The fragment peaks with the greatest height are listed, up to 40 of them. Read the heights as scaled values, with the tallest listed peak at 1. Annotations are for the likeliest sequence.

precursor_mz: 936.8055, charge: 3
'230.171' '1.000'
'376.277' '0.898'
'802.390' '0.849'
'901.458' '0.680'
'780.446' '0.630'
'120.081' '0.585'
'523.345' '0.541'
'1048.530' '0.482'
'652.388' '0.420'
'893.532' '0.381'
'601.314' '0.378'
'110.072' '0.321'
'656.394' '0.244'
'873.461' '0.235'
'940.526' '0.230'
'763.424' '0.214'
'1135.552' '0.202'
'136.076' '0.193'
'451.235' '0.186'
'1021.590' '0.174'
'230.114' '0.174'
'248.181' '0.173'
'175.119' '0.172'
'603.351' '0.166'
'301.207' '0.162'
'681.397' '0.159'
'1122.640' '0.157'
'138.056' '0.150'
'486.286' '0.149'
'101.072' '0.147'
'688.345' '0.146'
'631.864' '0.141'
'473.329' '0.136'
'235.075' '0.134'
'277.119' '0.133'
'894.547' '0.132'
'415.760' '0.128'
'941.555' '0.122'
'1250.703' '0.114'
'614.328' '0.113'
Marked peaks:
101.072  immonium Q
120.081  immonium F
230.114  int QT
230.171  cleaved tag
235.075  int SM(ox)
277.119  int FE
301.207  b1
376.277  y1
486.286  b4
523.345  y2
601.314  b5
652.388  y3
688.345  b6
763.424  y4-NH3
780.446  y4
802.390  b7
873.461  a8
893.532  y5
901.458  b8
1021.590  y6
1048.530  b9
1122.640  y7
1135.552  b10
1250.703  y8
Assignment: (tmt)-AGGAN(deam)SNVFSM(ox)FEQTQIQEFK(tmt)
How sure: very strong
Calculated mass: 2807.3842 Da | Precursor mass error: +3.7 ppm | Explained intensity: 76% | Backbone bonds with an ion: 16 of 20 | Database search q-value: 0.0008 | Organism: Homo sapiens | Precursor neutral mass: 2807.395 Da

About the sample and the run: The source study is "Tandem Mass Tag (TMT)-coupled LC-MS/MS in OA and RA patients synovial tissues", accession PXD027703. The sample originates from Homo sapiens. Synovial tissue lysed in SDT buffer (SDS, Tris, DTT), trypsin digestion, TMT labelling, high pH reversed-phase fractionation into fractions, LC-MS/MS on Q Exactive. Sample conditions: run type: fraction series; material: synovial tissue; mixed groups: rheumatoid arthritis pools and osteoarthritis pools; extract: high pH reversed-phase peptide fraction. Proteins were cut into peptides with trypsin. Recorded with HCD fragmentation (instrument: Q Exactive).